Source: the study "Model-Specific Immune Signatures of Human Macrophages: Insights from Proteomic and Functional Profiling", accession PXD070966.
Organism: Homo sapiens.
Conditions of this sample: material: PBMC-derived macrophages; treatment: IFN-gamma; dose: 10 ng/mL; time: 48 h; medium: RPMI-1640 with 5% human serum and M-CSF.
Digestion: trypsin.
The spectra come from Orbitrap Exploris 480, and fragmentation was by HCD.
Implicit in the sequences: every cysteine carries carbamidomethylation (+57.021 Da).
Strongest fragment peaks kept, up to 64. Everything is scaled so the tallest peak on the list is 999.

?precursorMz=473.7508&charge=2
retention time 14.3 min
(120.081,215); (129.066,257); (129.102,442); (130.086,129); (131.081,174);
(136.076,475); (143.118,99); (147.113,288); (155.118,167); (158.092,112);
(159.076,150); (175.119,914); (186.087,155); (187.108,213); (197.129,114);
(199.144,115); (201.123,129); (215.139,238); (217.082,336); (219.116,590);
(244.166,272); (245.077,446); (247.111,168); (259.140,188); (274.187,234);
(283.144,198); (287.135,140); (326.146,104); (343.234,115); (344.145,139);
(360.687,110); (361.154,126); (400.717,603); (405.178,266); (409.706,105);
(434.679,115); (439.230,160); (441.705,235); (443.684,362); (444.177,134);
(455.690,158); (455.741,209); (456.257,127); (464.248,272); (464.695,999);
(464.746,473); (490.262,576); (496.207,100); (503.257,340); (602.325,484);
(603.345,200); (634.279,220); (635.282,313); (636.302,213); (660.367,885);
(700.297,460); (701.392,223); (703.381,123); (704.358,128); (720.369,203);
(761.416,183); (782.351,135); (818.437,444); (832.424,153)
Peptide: GAGTGLSEVR
Match confidence: 99%
Mods: none
Molecular formula: C38H67N13O15
Matched intensity: 33%
Backbone bonds with an ion: 7 of 9
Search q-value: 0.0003
Species: Homo sapiens
Measured neutral mass: 945.487 Da
Residues whose order the peaks leave open: G1-A2, S7-E8
Peak annotations: 129.066 = b2, 158.092 = a3, 175.119 = y1, 186.087 = b3, 259.140 = a4, 274.187 = y2, 287.135 = b4, 326.146 = b5-H2O, 400.717 = y8-H2O++, 439.230 = b6-H2O, 464.746 = parent-H2O++, 490.262 = y4, 603.345 = y5, 660.367 = y6, 761.416 = y7, 818.437 = y8
Probable co-eluting peptide: DEVVVNDR [z=2] - 245.077 = b2, 344.145 = b3, 503.257 = y4, 602.325 = y5, 701.392 = y6